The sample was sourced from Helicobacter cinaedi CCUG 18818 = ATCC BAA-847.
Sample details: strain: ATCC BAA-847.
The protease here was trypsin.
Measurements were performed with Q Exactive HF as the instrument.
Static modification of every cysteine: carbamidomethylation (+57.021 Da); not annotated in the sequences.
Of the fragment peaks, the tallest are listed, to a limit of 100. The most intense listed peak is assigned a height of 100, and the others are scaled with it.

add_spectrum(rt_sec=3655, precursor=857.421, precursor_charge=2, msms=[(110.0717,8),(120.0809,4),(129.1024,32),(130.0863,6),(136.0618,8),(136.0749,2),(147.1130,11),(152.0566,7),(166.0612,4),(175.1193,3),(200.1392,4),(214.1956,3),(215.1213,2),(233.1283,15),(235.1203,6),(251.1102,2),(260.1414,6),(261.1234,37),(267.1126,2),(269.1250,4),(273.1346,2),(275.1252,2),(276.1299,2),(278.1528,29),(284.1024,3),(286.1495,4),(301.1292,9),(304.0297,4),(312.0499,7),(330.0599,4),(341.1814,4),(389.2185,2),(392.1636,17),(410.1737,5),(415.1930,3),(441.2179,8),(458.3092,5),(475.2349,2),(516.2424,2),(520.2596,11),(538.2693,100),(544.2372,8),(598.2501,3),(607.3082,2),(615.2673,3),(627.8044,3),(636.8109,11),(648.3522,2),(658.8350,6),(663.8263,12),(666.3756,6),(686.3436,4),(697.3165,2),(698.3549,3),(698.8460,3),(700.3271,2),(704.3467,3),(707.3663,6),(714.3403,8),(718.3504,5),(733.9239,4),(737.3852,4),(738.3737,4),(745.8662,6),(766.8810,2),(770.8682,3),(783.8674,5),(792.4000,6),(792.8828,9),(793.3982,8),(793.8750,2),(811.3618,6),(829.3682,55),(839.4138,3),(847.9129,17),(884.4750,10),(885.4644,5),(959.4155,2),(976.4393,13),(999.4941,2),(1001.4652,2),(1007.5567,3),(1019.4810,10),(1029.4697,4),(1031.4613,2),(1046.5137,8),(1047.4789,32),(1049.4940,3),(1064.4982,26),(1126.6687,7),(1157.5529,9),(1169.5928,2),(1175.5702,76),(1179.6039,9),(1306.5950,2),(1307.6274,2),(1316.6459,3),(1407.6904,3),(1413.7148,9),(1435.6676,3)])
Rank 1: EREEAVDFAKPYMK isolated at M+1
P(correct): 0.90
PTMs: none
Molecular formula: C76H117N19O24S
Share of listed intensity explained: 68%
Neutral mass: 1712.827 Da (M+1 peak)
Explained peaks:
| m/z | ion |
|---|---|
| 538.2693 | y4 |
| 1175.5702 | b10 |
| 829.3682 | b7 |
| 261.1234 | y2-17 |
| 129.1024 | y1-18 |
| 1047.4789 | b9 |
| 278.1528 | y2 |
| 847.9129 | p-18^2 |
| 392.1636 | int. PYM |
| 976.4393 | b8 |
| 636.8109 | b11^2 |
| 520.2596 | y4-18 |
| 147.1130 | y1 |
| 1019.4810 | a9 |
| 884.4750 | y7 |
| 1157.5529 | b10-18 |
| 714.3403 | b6 |
| 441.2179 | y3 |
| 544.2372 | b4 |
| 666.3756 | y5 |
| 811.3618 | b7-18 |
| 260.1414 | y2-18 |
| 792.4000 | y13^2 |
| 130.0863 | y1-17 |
| 783.8674 | b13^2 |
| 718.3504 | b12^2 |
| 1029.4697 | b9-18 |
| 286.1495 | b2 |
| 200.1392 | int. AK |
| 686.3436 | a6 |
| 269.1250 | b2-17 |
| 120.0809 | imm F |
| 598.2501 | b5-17 |
| 415.1930 | b3 |
| 1407.6904 | a12 |
| 615.2673 | b5 |
| 1435.6676 | b12 |
| 627.8044 | b11-18^2 |
| 1169.5928 | y10 |
| 999.4941 | y8 |
| 136.0749 | imm Y |
| 389.2185 | int. KPY |
| 697.3165 | b6-17 |
| 516.2424 | a4 |
| 959.4155 | b8-17 |